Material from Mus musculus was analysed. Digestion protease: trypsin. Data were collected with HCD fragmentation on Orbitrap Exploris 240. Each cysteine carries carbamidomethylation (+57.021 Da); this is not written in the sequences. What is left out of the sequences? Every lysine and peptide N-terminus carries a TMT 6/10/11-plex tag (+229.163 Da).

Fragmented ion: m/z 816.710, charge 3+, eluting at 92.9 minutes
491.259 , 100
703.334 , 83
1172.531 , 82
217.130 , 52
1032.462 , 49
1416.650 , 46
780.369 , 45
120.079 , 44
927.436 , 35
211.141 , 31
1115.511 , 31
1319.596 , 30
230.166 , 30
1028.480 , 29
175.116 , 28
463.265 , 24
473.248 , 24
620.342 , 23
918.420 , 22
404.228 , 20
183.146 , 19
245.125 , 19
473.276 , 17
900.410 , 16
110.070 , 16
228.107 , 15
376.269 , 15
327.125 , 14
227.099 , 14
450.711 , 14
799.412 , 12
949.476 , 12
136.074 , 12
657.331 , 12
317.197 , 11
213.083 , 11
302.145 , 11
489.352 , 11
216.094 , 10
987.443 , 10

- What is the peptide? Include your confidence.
  SSSPN[Deamidated]NTNPFGSTFCFGLQR
Probability: 0.95
Other contenders: -

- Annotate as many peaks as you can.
  491.259 = b3 | 703.334 = b5 | 1172.531 = y10 | 217.130 = int. PF-CO | 1032.462 = b8 | 1416.650 = y12 | 780.369 = y6 | 120.079 = imm. F | 927.436 = y7 | 1115.511 = y9 | 1319.596 = y11 | 230.166 = cleaved tag | 1028.480 = y8 | 175.116 = y1 | 463.265 = a3 | 473.248 = b3-H2O | 620.342 = y5 | 918.420 = b7 | 404.228 = b2 | 245.125 = int. PF | 473.276 = y4 | 900.410 = b7-H2O | 327.125 = int. PN[Deamidated]N | 317.197 = b1 | 213.083 = int. PN[Deamidated] | 302.145 = int. PFG | 216.094 = int. NT

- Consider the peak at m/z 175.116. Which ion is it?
  Peak at m/z 175.116, assigned y1: the last residue (R), charge 1+.